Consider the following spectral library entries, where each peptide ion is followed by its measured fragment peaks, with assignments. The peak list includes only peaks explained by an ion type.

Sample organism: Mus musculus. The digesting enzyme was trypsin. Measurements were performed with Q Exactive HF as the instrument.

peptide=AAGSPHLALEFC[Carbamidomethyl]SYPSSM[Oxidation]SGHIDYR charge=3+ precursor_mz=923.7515
[120.081,0.36] (imm. F)
[133.043,0.08] (imm. C(cam))
[136.076,0.55] (imm. Y)
[143.082,0.06] (b2)
[308.107,0.06] (FC[Carbamidomethyl] internal)
[338.182,1.00] (y2)
[453.208,0.20] (y3)
[541.240,0.07] (y9(2+))
[547.785,0.07] (b11(2+))
[601.281,0.11] (y11-CH4SO(2+))
[633.283,0.74] (y11(2+))
[634.331,0.19] (b7)
[705.366,0.08] (b8)
[714.817,0.06] (y12(2+))
[760.372,0.06] (y6)
[818.449,0.10] (b9)
[947.496,0.34] (b10)
[1094.562,0.22] (b11)
[1168.500,0.08] (y10)
[1185.030,0.08] (y20-NH3(2+))
[1201.554,0.50] (y11-CH4SO)
[1265.560,0.80] (y11)
[1323.610,0.10] (b13-H2O)
[1428.611,0.08] (y12)
[1486.673,0.07] (b14-H2O)
[1504.693,0.15] (b14)
Estimated confidence: 0.99

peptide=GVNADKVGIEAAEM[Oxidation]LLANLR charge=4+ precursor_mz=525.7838
[102.055,0.10] (imm. E)
[115.087,0.02] (AA-CO internal)
[129.102,1.00] (a2)
[143.081,0.03] (AA internal)
[157.097,0.26] (b2)
[158.092,0.08] (y1-NH3)
[175.119,0.10] (y1)
[186.087,0.08] (NA internal)
[201.087,0.06] (EA internal)
[233.132,0.06] (M[Oxidation]L-CO internal)
[244.129,0.03] (DK internal)
[259.074,0.02] (EM[Oxidation]-H2O internal)
[261.126,0.02] (M[Oxidation]L internal)
[271.139,0.07] (b3)
[277.085,0.12] (EM[Oxidation] internal)
[288.202,0.06] (y2)
[301.114,0.02] (NAD internal)
[330.111,0.03] (AEM[Oxidation]-H2O internal)
[348.121,0.09] (AEM[Oxidation] internal)
[391.747,0.02] (y7-CH4SO(2+))
[402.245,0.16] (y3)
[419.158,0.02] (AAEM[Oxidation] internal)
[423.747,0.02] (y7(2+))
[456.256,0.02] (y4-NH3)
[473.283,0.80] (y4)
[527.779,0.03] (b11(2+))
[585.300,0.02] (b6)
[586.367,0.51] (y5)
[699.450,0.21] (y6)
[741.389,0.05] (b8)
[782.486,0.03] (y7-CH4SO)
[846.483,0.08] (y7)
[854.469,0.02] (b9)
[911.524,0.03] (y8-CH4SO)
[975.522,0.03] (y8)
[982.567,0.02] (y9-CH4SO)
Estimated confidence: 0.99